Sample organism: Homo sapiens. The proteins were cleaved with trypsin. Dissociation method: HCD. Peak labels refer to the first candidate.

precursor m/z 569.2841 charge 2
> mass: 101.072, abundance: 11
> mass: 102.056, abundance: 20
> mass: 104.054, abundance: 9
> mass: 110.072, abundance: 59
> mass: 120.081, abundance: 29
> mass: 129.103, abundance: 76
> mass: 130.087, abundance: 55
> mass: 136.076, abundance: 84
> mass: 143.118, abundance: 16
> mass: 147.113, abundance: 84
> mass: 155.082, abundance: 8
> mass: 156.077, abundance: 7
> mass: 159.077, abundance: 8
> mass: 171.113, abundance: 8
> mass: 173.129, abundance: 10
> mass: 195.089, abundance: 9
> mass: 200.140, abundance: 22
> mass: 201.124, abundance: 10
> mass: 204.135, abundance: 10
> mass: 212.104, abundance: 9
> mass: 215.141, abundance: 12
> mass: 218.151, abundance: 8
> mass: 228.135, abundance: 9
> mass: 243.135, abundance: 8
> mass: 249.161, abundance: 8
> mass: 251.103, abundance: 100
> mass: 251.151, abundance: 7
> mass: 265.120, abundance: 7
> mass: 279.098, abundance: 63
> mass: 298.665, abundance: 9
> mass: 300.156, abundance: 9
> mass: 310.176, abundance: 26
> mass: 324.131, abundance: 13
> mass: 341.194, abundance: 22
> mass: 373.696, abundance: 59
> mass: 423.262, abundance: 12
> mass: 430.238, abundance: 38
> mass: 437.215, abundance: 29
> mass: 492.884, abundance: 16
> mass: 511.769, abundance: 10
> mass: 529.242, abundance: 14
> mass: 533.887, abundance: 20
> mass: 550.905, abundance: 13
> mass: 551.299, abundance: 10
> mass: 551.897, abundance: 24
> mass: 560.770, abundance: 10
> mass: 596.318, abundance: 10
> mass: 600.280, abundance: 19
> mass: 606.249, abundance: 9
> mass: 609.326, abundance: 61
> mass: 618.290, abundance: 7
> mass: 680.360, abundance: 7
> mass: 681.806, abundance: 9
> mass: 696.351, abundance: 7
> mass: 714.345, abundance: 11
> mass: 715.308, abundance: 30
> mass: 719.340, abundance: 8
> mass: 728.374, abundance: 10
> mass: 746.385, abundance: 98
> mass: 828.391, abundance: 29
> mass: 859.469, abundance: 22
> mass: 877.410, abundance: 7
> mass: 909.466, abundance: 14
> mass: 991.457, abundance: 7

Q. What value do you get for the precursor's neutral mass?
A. 1136.554 Da, the result of (m/z minus 1.00728) times 2.

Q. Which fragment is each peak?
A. 147.113 = y1, 310.176 = y2, 423.262 = y3, 609.326 = y5, 746.385 = y6, 373.696 = y6 2+, 859.469 = y7, 430.238 = y7 2+, 511.769 = y8 2+, 279.098 = b2, 529.242 = b4, 715.308 = b6, 828.391 = b7, 991.457 = b8, 129.103 = y1-H2O, 130.087 = y1-NH3, 728.374 = y6-H2O, 251.103 = a2, 560.770 = precursor-NH3 2+, 195.089 = internal HG, 215.141 = internal EL-CO, 243.135 = internal EL, 251.151 = internal IH, 300.156 = internal GEL, 324.131 = internal HGE, 437.215 = internal IHGE, 102.056 = imm(E), 110.072 = imm(H), 136.076 = imm(Y)

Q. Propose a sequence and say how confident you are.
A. N(deam)YIHGELYK
Match probability: 0.99
Lower-ranked matches: -

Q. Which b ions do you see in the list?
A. b2, b4, b6, b7 and b8.

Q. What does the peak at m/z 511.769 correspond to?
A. The peak at m/z 511.769 comes from y8 2+, that is, the last 8 residues (YIHGELYK), charge 2+.